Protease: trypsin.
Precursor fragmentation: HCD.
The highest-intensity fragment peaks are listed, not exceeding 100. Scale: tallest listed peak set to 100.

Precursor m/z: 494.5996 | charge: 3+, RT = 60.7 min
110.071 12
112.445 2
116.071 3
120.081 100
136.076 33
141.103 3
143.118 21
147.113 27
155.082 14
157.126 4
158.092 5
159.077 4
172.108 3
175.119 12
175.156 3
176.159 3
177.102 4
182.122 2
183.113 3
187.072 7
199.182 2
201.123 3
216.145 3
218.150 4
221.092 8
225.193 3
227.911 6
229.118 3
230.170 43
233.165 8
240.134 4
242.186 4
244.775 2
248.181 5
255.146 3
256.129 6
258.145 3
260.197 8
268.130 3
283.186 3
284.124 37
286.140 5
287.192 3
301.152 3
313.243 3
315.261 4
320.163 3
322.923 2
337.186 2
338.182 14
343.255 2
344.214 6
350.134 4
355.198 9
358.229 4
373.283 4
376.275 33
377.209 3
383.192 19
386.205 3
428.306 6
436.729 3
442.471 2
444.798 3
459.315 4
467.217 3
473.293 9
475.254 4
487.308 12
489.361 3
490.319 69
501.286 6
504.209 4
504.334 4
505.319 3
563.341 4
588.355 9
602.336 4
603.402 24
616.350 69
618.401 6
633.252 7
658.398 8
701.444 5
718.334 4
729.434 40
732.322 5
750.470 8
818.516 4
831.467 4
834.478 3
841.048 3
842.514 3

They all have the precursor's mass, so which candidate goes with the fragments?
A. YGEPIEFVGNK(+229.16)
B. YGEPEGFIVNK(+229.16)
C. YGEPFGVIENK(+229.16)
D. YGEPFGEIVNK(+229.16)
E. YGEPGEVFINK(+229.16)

(E)

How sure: 99%
Peak labels: 120.081 -> imm(F), 490.319 -> y2, 230.170 -> cleaved tag, 284.124 -> internal-GEP, 376.275 -> y1, 136.076 -> imm(Y), 603.402 -> y3, 383.192 -> internal-PGEV, 473.293 -> y2-NH3, 750.470 -> y4, 221.092 -> b2, 633.252 -> b6, 732.322 -> b7, 286.140 -> internal-GEV, 350.134 -> b3, 504.209 -> b5, 268.130 -> internal-GEV-H2O